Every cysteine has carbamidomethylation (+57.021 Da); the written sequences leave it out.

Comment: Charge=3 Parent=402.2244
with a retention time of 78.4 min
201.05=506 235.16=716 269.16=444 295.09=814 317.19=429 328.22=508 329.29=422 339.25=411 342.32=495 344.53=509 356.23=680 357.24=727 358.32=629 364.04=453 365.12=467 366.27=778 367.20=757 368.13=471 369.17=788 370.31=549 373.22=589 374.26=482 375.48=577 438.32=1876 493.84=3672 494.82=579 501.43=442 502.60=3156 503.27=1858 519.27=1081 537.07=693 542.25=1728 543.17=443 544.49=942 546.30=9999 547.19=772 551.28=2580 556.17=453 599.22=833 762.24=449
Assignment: LSELGWLHNK(+8) (prob. 0.99)
Modifications: a heavy SILAC label on K10
Formula: C49[13C]6H85N13[15N]2O15
Share of listed intensity explained: 46%
Bonds covered: 5 of 9
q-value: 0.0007
Protein match: Gamma-tubulin complex component 3 (TUBGCP3, Q96CW5)
Protein positions: 294-303
Organism: Homo sapiens
Order not shown by the fragments: L4-W6, L7-H8, N9-K10
Fragment assignments: 546.30 [y9++], 493.84 [y8-H2O++], 502.60 [y8++], 438.32 [y7++], 519.27 [y4], 201.05 [b2], 269.16 [y2]

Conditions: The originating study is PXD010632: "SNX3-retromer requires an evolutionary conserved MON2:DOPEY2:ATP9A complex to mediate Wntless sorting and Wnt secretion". organism=Homo sapiens. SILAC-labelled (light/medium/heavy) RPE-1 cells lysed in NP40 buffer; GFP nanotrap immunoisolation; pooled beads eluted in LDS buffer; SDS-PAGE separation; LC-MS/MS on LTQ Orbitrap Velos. The protein sample was treated with trypsin for digestion. Fragment spectra were generated by CID and measured on LTQ Orbitrap Velos. MS2 resolution: low (0.5 m/z tolerance).